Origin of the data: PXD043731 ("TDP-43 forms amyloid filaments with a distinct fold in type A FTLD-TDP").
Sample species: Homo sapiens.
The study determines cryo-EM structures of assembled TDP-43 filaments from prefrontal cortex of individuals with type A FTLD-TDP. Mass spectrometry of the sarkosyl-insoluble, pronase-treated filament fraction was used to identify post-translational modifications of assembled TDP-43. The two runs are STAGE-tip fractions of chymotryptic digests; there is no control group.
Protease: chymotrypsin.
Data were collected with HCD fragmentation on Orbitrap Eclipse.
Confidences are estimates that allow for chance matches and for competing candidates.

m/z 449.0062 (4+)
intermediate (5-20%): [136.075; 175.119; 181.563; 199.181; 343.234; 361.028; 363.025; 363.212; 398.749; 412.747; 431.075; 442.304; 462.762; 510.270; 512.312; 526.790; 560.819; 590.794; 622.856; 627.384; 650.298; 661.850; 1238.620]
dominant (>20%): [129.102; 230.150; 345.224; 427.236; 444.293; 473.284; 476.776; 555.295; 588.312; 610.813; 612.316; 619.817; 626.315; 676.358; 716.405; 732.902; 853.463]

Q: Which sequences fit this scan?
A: VTKIIEGGAAHKDGRLQ
Estimated probability: 0.99

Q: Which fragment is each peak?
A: 473.284 -> y4 | 588.312 -> y5 | 716.405 -> y6 | 853.463 -> y7 | 427.236 -> y7 2+ | 526.790 -> y10 2+ | 555.295 -> y11 2+ | 1238.620 -> y12 | 619.817 -> y12 2+ | 676.358 -> y13 2+ | 732.902 -> y14 2+ | 442.304 -> b4 | 610.813 -> y12-H2O 2+ | 230.150 -> internal TK | 343.234 -> internal TKI

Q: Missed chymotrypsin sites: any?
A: 1, namely after L16.

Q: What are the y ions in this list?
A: y4, y5, y6, y7, y10, y11, y12, y13 and y14.